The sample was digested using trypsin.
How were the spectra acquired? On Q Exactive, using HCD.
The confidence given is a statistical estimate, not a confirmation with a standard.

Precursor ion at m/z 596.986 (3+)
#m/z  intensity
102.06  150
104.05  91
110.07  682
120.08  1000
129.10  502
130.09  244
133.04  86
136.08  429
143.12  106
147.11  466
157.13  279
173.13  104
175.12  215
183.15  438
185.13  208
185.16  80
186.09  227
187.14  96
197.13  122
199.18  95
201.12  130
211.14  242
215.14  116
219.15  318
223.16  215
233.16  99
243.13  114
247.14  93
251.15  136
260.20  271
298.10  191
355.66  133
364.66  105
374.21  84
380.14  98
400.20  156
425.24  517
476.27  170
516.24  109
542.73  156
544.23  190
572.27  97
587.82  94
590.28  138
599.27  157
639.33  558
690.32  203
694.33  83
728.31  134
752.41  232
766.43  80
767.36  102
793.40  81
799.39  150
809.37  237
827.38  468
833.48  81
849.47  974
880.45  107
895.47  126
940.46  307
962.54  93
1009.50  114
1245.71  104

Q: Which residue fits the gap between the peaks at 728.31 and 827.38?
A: Spacing 99.07 -> valine (V), residue mass 99.07.

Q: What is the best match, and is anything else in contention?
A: FVC(+57.02)HPSVLPIYSELK [0.99]

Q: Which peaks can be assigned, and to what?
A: imm(E) = 102.06, imm(H) = 110.07, imm(F) = 120.08, y1-H2O = 129.10, y1-NH3 = 130.09, imm(C(cam)) = 133.04, imm(Y) = 136.08, y1 = 147.11, internal LP-CO = 183.15, internal LP = 211.14, internal EL-CO = 215.14, a2 = 219.15, internal EL = 243.13, b2 = 247.14, y2 = 260.20, internal C(+57.02)H = 298.10, b6-H2O++ = 355.66, b6++ = 364.66, internal PIY = 374.21, internal YSE = 380.14, y7++ = 425.24, y4 = 476.27, a4 = 516.24, b4 = 544.23, internal PIYSE = 590.28, y5 = 639.33, b6 = 728.31, y6 = 752.41, a7 = 799.39, b7-H2O = 809.37, b7 = 827.38, y7 = 849.47, b8 = 940.46, y8 = 962.54, y11 = 1245.71

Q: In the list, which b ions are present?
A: b2, b4, b6, b7 and b8.

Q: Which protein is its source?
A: Sodium-coupled neutral amino acid symporter 1 (SLC38A1, Q9H2H9), residues 286 to 300.

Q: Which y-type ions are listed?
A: y1, y2, y4, y5, y6, y7, y8 and y11.

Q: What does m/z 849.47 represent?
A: Assignment for m/z 849.47: y7, i.e. the last 7 residues (PIYSELK), charge 1+.